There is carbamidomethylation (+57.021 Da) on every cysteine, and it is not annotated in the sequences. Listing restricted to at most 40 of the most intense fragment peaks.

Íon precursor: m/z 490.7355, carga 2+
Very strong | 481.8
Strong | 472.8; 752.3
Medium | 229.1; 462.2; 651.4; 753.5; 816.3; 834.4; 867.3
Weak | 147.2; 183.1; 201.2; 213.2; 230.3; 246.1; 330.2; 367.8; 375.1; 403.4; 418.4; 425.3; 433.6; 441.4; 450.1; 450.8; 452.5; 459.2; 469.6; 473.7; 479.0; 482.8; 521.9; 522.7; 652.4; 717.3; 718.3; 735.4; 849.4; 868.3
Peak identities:
| m/z | ion |
|---|---|
| 147.2 | y1 |
| 246.1 | y2 |
| 330.2 | b3 |
| 459.2 | b4 |
| 481.8 | parent-H2O^2 |
| 651.4 | y5 |
| 652.4 | y5 isotope |
| 717.3 | b6-H2O |
| 752.3 | y6 |
| 753.5 | y6 isotope |
| 816.3 | b7-H2O |
| 834.4 | b7 |
| 849.4 | y7-H2O |
| 867.3 | y7 |
| 868.3 | y7 isotope |
Candidates:
#1 IDTEM(+15.99)EVK (99%)
Modified residues: oxidation on M5
Calculated monoisotopic mass: 979.4532 Da
Intensity explained: 69%
Backbone bonds with an ion: 6 of 7
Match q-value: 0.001
Order not fixed by the main ion series: M5-E6

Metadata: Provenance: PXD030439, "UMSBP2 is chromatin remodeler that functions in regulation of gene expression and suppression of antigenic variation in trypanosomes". Derived from Trypanosoma brucei. The study examines whether the Trypanosoma brucei zinc-finger protein UMSBP2 acts as a chromatin remodeler. Proteins binding UMSBP2 were captured from cell lysate on an affinity column carrying UMSBP2, eluted with high salt, separated by SDS-PAGE, and gel bands were identified by LC-MS/MS. Experimental condition: material: cell lysate; treatment: affinity pull-down with TbUMSBP2 bait; extract: high-salt eluate, SDS-PAGE gel band, tryptic digest. The protein sample was treated with trypsin for digestion. MS/MS on LTQ Orbitrap, fragmentation by CID. The fragment scans are low resolution (about ±0.5 m/z).